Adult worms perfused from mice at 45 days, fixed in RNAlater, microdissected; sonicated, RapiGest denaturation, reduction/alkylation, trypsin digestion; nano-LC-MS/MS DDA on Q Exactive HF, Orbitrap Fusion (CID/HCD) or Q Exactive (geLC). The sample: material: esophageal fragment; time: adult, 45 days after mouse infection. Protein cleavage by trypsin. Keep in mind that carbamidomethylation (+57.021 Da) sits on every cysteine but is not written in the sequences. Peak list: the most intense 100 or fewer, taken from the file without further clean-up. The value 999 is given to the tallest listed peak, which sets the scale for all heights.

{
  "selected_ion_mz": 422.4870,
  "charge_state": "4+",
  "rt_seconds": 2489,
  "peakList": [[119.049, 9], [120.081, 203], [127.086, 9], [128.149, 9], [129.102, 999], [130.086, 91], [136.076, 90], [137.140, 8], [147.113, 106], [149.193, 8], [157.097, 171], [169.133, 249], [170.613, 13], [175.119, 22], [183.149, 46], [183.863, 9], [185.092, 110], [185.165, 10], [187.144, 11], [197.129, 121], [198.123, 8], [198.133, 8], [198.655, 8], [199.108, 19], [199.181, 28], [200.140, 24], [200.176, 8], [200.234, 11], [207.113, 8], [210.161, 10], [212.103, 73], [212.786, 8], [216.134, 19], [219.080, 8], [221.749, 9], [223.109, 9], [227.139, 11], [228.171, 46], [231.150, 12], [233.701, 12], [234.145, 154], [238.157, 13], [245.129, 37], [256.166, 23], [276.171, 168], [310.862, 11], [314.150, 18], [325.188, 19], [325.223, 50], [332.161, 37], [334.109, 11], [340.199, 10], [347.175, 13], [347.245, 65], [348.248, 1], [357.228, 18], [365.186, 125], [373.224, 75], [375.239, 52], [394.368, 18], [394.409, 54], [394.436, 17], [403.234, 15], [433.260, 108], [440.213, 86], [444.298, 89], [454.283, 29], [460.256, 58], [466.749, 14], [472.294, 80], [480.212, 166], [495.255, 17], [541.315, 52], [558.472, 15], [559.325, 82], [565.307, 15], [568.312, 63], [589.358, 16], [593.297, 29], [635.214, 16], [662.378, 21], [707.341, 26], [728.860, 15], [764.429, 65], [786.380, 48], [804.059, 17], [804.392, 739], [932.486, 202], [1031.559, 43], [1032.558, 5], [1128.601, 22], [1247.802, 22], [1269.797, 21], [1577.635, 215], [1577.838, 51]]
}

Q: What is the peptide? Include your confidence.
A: SPFKVPVKPNIDMSK (prob. 99%)

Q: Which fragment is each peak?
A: 147.113: y_1, 234.145: y_2, 365.186: y_3, 480.212: y_4, 593.297: y_5, 707.341: y_6, 804.392: y_7, 932.486: y_8, 466.749: y_8++, 1031.559: y_9, 1128.601: y_10, 185.092: b_2, 332.161: b_3, 460.256: b_4, 559.325: b_5, 129.102: y_1-H2O, 130.086: y_1-NH3, 216.134: y_2-H2O, 347.175: y_3-H2O, 786.380: y_7-H2O, 314.150: b_3-H2O, 541.315: b_5-H2O, 157.097: a_2, 169.133: int. VP-CO, 197.129: int. VP, 200.176: int. KV-CO, 212.103: int. PN, 219.080: int. MS, 228.171: int. KV, 245.129: int. PF, 276.171: int. FK, 325.188: int. PNI, 325.223: int. KVP, 334.109: int. DMS, 340.199: int. KPN, 373.224: int. PFK, 375.239: int. FKV, 440.213: int. PNID, 472.294: int. PFKV, 120.081: immonium F, 198.133: int. VP M+1, 1032.558: y_9 M+1

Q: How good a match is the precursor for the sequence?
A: Since the calculated m/z is 422.4866, the error works out to +0.8 ppm.

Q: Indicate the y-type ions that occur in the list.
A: y1, y2, y3, y4, y5, y6, y7, y8, y9 and y10.

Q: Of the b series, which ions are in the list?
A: b2, b3, b4 and b5.